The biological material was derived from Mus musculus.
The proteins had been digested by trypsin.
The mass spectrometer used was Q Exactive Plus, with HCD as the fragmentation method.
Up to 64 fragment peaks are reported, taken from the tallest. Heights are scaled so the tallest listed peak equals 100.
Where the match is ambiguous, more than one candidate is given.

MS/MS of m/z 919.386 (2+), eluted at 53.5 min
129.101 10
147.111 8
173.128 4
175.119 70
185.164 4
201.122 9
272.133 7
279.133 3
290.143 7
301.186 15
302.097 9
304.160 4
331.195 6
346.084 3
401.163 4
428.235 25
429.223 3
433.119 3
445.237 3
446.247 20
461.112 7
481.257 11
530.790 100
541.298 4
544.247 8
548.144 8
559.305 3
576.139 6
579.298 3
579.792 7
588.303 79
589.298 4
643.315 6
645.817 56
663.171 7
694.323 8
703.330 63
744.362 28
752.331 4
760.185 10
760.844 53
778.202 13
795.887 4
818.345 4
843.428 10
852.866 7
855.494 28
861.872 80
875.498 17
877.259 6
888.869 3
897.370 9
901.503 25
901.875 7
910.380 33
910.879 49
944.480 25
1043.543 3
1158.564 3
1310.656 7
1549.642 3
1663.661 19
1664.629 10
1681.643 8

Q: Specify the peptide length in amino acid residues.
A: Residues: 16.

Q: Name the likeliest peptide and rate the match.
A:
1. DSDDDDDVTVTVDRDR - near certain, 99%

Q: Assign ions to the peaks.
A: VT-CO internal at 173.128; y_1 at 175.119; VT internal at 201.122; y_2-H2O at 272.133; y_2 at 290.143; y_3-H2O at 428.235; y_3-NH3 at 429.223; b_4 at 433.119; y_3 at 446.247; DDDD internal at 461.112; y_8++ at 481.257; y_9++ at 530.790; y_4-NH3 at 544.247; b_5 at 548.144; y_10-H2O++ at 579.298; y_10-NH3++ at 579.792; y_10++ at 588.303; y_5-NH3 at 643.315; y_11++ at 645.817; b_6 at 663.171; y_12-H2O++ at 694.323; y_12++ at 703.330; y_6-NH3 at 744.362; y_13-NH3++ at 752.331; b_7-H2O at 760.185; y_13++ at 760.844; b_7 at 778.202; y_7-NH3 at 843.428; y_15-H2O++ at 852.866; y_15++ at 861.872; parent-H2O++ at 910.380; parent-NH3++ at 910.879; y_8-NH3 at 944.480; y_9-NH3 at 1043.543; y_10-NH3 at 1158.564; b_15 at 1663.661

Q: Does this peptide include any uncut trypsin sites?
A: n = 1; after R14.

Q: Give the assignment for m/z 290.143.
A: The peak at m/z 290.143 comes from y_2, that is, the last 2 residues (DR), charge 1+.

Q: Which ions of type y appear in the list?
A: y1, y2, y3, y8, y9, y10, y11, y12, y13 and y15.

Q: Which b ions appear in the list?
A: b4, b5, b6, b7 and b15.